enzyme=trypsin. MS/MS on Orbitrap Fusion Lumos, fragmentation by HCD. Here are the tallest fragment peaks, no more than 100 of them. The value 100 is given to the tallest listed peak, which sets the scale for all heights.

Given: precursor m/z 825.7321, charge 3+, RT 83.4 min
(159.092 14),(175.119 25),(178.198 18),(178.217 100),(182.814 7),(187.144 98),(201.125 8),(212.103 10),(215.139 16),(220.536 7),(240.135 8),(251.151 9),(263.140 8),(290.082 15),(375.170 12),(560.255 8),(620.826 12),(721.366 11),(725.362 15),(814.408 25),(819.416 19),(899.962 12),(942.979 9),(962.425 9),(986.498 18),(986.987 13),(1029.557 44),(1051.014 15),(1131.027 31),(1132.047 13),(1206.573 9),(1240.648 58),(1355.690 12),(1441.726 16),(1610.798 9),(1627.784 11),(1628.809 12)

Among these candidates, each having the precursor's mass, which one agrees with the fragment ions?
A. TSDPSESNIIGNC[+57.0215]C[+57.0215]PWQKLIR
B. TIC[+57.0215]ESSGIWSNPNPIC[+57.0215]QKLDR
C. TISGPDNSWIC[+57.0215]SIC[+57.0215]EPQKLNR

B, namely TIC[+57.0215]ESSGIWSNPNPIC[+57.0215]QKLDR. Matching the b and y ions to the spectrum gives 1 for A, 14 for B and 3 for C.

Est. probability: 0.99
Fragment ions:
175.119 y1
819.416 y6
1029.557 y8
1240.648 y10
620.826 y10^2
1441.726 y12
721.366 y12^2
814.408 y13^2
942.979 y16^2
986.498 y17^2
1051.014 y18^2
1131.027 y19^2
215.139 b2
375.170 b3
187.144 a2
212.103 int. NP
290.082 int. C[+57.0215]E
159.092 imm. W